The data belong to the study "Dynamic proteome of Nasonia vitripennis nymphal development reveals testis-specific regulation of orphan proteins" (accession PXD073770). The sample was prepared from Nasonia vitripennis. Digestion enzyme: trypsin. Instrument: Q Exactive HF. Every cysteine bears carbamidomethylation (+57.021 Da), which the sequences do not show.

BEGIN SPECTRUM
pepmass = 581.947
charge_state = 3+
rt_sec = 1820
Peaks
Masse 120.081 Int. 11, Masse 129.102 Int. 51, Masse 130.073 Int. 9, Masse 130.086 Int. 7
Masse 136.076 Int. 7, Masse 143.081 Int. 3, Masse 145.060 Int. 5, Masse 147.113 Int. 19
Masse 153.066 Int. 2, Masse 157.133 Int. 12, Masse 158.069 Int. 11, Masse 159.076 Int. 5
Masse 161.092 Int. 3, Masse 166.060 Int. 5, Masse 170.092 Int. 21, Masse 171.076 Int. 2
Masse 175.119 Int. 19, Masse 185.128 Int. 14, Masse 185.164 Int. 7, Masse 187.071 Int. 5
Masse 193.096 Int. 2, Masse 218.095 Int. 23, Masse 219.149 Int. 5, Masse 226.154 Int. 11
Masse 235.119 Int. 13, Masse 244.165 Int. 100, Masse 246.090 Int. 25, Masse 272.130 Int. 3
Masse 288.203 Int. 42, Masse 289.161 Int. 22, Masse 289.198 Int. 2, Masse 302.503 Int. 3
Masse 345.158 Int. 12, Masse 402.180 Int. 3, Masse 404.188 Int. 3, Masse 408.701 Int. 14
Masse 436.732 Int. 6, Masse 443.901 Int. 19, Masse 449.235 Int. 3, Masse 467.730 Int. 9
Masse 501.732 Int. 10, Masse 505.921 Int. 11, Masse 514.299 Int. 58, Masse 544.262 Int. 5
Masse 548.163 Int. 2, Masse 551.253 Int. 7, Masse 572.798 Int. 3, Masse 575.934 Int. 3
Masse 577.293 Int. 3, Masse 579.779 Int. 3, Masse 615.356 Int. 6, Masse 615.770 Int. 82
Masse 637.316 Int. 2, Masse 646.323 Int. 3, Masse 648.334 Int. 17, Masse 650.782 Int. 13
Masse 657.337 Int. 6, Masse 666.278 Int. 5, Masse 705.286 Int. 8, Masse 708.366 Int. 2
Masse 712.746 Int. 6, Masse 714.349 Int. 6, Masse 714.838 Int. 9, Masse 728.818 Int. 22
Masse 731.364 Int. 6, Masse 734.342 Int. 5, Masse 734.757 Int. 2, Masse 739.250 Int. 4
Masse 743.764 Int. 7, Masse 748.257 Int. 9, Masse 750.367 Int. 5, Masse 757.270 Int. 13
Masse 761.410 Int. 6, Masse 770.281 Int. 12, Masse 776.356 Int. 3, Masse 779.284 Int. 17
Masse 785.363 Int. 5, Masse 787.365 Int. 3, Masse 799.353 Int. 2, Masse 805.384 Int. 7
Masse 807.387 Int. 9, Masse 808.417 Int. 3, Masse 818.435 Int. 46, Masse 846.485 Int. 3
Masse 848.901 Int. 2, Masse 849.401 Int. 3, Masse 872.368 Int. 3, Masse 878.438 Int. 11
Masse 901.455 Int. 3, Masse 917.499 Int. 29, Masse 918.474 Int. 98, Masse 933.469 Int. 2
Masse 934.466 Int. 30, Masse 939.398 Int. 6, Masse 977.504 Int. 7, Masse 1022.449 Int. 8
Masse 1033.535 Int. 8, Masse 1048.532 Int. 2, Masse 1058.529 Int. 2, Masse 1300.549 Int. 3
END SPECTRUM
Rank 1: [Acetyl]-ADADSRVDRSDPELR
Probability correct: 90%
Modifications: acetylation on the N-terminus
Elemental formula: C69H114N24O29
Calculated monoisotopic mass: 1742.8184 Da
Backbone bonds with an ion: 6 of 14
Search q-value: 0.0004
Precursor neutral mass: 1742.819 Da
Order not shown by the fragments: A3-D8, R9-D11, P12-E13
Assignments: 175.119: y1, 288.203: y2, 436.732: y7^2, 505.921: y13^3, 514.299: y4, 544.262: y14^3, 615.770: b11^2, 714.349: y12-17^2, 728.818: b13^2, 776.356: b14-18^2, 785.363: b14^2, 872.368: b8